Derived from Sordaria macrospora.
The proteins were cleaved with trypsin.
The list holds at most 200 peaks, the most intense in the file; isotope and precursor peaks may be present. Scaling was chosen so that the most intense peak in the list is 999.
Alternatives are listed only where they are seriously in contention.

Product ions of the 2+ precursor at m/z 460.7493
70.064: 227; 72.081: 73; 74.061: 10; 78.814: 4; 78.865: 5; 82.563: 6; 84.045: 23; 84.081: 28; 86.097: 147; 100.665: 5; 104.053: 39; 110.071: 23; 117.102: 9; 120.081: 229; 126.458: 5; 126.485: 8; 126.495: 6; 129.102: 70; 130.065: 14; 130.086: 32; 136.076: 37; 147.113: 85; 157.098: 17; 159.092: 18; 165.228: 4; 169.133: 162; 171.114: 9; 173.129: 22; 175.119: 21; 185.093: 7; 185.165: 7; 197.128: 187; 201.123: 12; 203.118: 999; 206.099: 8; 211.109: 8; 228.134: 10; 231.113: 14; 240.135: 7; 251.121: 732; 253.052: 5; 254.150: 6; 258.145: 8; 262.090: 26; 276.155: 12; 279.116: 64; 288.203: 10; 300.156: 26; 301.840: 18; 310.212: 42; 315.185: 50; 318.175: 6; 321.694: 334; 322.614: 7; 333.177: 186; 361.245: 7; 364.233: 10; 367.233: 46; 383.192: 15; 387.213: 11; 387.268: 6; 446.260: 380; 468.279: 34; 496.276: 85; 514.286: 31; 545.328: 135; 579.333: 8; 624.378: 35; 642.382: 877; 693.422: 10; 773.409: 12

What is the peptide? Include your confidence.
* FMPVIGEK - 99%

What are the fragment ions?
Imm-P	70.064
Imm-V	72.081
Imm-E-H2O	84.045
Imm-K-NH3	84.081
Imm-L/I	86.097
Imm-M	104.053
Imm-F	120.081
y(1)-H2O	129.102
y(1)-NH3	130.086
y(1)	147.113
int(PV-CO)	169.133
int(IG)	171.114
int(PV)	197.128
a(2)	251.121
y(2)-H2O	258.145
y(2)	276.155
b(2)	279.116
int(IGE)	300.156
int(PVI)	310.212
y(6)^2	321.694
y(3)	333.177
int(PVIG)	367.233
y(7)^2	387.213
y(4)	446.260
int(PVIGE)	496.276
y(5)	545.328
y(6)	642.382

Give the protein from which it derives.
FAD dependent oxidoreductase domain-containing protein (SMACR_03406, A0A8S8ZWL2), residues 446 to 453.

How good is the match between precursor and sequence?
m/z (calc) = 460.7491; error = +0.3 ppm.

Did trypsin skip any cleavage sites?
None.

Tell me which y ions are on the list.
y1, y2, y3, y4, y5, y6 and y7.